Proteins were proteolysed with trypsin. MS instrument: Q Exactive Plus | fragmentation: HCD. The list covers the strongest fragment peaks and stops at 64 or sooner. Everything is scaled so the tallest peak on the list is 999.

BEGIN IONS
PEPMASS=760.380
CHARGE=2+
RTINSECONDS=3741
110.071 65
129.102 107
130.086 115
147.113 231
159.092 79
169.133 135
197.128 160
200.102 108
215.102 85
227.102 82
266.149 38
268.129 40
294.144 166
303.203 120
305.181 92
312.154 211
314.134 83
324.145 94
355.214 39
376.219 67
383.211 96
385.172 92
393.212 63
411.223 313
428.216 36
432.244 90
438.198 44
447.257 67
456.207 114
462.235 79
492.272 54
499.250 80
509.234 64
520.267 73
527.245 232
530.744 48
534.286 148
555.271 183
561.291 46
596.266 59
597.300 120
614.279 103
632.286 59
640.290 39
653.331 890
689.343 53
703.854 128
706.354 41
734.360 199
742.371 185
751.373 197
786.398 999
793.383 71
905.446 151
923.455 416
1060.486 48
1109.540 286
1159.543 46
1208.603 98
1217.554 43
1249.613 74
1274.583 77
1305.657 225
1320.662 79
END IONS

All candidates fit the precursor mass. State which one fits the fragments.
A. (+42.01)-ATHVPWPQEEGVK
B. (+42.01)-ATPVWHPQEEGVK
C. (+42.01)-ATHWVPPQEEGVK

B, (+42.01)-ATPVWHPQEEGVK. The b and y ion matches total 13 for A, 21 for B and 13 for C.

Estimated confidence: 0.99
Assigned peaks: 786.398: y7, 653.331: y11 2+, 923.455: y8, 411.223: b4, 1109.540: y9, 147.113: y1, 1305.657: y11, 312.154: b3, 734.360: b6, 751.373: p-H2O 2+, 555.271: y9 2+, 294.144: b3-H2O, 197.128: PV internal, 905.446: y8-H2O, 169.133: PV-CO internal, 703.854: y12 2+, 303.203: y3, 597.300: b5, 130.086: y1-NH3, 129.102: y1-H2O, 1208.603: y10, 324.145: WH internal, 432.244: y4, 215.102: b2, 159.092: imm(W), 462.235: y8 2+, 1274.583: b11, 520.267: PVWH internal, 110.071: imm(H), 393.212: b4-H2O, 689.343: y6, 561.291: y5, 1217.554: b10, 640.290: PQEEGV internal